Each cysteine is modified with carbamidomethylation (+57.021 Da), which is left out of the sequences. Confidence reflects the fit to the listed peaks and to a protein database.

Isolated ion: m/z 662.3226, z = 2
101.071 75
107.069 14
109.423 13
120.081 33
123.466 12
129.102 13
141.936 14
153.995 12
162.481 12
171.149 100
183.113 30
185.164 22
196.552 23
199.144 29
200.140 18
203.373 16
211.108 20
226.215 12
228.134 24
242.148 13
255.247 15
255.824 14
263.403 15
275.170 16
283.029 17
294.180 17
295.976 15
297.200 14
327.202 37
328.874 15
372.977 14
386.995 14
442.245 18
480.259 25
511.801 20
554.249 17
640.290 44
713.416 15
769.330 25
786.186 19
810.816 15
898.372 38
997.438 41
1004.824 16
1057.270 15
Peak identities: y2 +FK (294.180) | y3 +W (480.259) | y4 +C (640.290) | y5 +E (769.330) | y6 +E (898.372) | y7 +V (997.438) | b2 +VV (199.144) | b3 +Q (327.202) | y1-18 (129.102) | y8-18^2+ (554.249) | a2 (171.149) | Imm-Q (101.071) | Imm-F (120.081)
Likeliest peptide: VVQVEECWFK
Conf.: 0.99
PTMs: only the fixed ones
Calculated monoisotopic mass: 1322.6329 Da
Share of listed intensity explained: 49%
Backbone bonds with an ion: 7 of 9
Protein match: Agmatinase (putative) (AGMAT, A0A671TGI2)
Protein's organism: Sparus aurata
Neutral mass: 1322.631 Da

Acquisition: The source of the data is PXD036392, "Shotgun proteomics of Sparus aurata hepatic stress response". The origin of the sample is Sparus aurata. Sample conditions: material: liver; trial: net handling; time: 45 days. Digestion enzyme: trypsin. Spectrometer: Q Exactive.